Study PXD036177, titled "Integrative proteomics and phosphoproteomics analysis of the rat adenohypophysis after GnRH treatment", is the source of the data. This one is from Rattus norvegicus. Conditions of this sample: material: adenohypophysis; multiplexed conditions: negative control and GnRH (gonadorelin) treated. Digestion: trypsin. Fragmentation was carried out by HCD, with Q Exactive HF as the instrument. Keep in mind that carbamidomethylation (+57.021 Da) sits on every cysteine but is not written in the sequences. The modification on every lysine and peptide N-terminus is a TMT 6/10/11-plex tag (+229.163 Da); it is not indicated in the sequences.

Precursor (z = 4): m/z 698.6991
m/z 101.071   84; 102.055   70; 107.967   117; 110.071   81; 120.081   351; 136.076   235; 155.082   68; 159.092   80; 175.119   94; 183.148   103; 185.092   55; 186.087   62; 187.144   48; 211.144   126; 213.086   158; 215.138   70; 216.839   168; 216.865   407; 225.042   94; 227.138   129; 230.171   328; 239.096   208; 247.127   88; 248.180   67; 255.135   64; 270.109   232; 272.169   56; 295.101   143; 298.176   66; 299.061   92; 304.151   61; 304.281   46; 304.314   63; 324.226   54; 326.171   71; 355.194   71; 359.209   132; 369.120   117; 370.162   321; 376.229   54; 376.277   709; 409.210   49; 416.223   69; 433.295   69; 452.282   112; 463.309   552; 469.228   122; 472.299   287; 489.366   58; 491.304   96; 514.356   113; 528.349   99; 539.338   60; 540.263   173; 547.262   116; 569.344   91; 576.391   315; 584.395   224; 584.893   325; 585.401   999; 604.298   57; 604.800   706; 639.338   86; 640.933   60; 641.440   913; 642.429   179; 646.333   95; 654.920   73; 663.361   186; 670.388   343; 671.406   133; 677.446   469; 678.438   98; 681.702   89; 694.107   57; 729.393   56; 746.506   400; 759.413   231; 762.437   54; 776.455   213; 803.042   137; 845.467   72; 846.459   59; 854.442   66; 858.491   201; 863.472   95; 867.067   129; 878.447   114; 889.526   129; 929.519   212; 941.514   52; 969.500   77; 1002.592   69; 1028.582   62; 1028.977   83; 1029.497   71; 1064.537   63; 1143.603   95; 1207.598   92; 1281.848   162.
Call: KLNQLLLPLLQGPDITLSK [confident, 99%]
Mods: only the fixed ones
Calculated mass: 2790.7555 Da
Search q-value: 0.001
From protein: Anaphase-promoting complex subunit 5 (Anapc5, A1L1K3)
Location: 47-65
Measured neutral mass: 2790.767 Da
Peak identities:
  101.071 immonium Q
  230.171 intact tag
  270.109 GPD internal
  324.226 LLP internal
  326.171 PDI internal
  376.277 y1+
  463.309 y2+
  528.349 b5++
  576.391 y3+
  584.893 b6++
  641.440 b7++
  677.446 y4+
  746.506 b9++
  803.042 b10++
  867.067 b11++
  1002.592 y7+
  1281.848 b7+